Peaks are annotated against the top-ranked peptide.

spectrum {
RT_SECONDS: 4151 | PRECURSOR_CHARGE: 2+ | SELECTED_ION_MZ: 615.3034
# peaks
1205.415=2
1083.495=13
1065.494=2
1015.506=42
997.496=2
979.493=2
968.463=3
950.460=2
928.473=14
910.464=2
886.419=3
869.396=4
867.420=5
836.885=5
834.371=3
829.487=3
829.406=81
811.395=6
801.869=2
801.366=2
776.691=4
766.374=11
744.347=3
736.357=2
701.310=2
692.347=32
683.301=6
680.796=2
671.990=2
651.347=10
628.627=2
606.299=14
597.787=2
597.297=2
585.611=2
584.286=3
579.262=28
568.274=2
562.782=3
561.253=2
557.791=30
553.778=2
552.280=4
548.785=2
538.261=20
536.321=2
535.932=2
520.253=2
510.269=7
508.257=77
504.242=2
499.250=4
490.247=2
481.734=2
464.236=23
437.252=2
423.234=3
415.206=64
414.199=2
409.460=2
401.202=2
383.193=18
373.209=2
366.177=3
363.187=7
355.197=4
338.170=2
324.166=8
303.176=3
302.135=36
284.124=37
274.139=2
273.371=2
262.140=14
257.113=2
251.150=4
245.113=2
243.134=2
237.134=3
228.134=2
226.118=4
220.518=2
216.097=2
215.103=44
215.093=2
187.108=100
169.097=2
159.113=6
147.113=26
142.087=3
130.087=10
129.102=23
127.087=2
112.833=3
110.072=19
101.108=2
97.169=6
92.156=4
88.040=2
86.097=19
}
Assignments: y1 +K = 147.113; y2 +D = 262.140; y3 +T = 363.187; y4 +T = 464.236; y5 +D = 579.262; y6 +I = 692.347; y7 +H = 829.406; y7 2+ = 415.206; y8 +V = 928.473; y9 +S = 1015.506; y9 2+ = 508.257; y10 2+ +V = 557.791; b2 +DV = 215.103; b3 +S = 302.135; b4 +V = 401.202; b5 +H = 538.261; b6 +I = 651.347; b7 +D = 766.374; b8 +T = 867.420; b9 +T = 968.463; b10 +D = 1083.495; y1-H2O = 129.102; y1-NH3 = 130.087; y2-NH3 = 245.113; y5-H2O = 561.253; y7-H2O = 811.395; y8-H2O = 910.464; y9-H2O = 997.496; y9-H2O 2+ = 499.250; y10-H2O 2+ = 548.785; b3-H2O = 284.124; b4-H2O = 383.193; b5-H2O = 520.253; b9-H2O = 950.460; b10-H2O = 1065.494; a1 = 88.040; a2 = 187.108; a3 = 274.139; a4 = 373.209; a5 = 510.269; prec-H2O 2+ = 606.299; internal-VH = 237.134; internal-HI = 251.150; internal-SVH = 324.166; internal-HID = 366.177; internal-VSVH = 423.234; internal-SVHI = 437.252; immonium L/I = 86.097; immonium K = 101.108; immonium H = 110.072
First choice: DVSVHIDTTDK (very high)
Matched intensity: 87%; Bond coverage: 10 of 10; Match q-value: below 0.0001; From protein: Staphylococcal nuclease domain-containing protein 1 (Tudor-SN, Q9W0S7); Precursor neutral mass: 1228.592 Da; Residues the ladder does not order: none

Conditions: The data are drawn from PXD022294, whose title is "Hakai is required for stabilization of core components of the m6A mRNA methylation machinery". Source organism: Drosophila melanogaster. Recorded for this sample: strain: S2R+; material: cells; genotype: control knockdown (lacZ dsRNA). Protein cleavage by trypsin. Acquisition details: instrument Q Exactive Plus, fragmentation HCD.